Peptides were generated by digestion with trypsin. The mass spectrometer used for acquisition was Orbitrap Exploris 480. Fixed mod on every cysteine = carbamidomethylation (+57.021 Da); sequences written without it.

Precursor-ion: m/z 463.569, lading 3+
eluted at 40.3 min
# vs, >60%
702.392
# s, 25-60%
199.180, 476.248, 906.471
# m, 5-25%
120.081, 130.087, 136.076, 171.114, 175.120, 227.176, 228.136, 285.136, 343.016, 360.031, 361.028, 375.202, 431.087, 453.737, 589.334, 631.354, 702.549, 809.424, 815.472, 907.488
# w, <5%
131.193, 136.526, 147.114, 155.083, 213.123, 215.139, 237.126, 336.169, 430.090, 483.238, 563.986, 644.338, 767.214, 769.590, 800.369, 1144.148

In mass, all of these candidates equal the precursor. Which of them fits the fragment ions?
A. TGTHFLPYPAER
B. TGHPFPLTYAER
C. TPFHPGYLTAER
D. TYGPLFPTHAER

Selected: C, TPFHPGYLTAER.

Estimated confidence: 99%
Assigned peaks: 175.120 -> y1, 375.202 -> y3, 476.248 -> y4, 589.334 -> y5, 809.424 -> y7, 906.471 -> y8, 453.737 -> y8^2+, 644.338 -> y11^2+, 483.238 -> b4, 800.369 -> b7, 171.114 -> a2, 120.081 -> Imm-F, 136.076 -> Imm-Y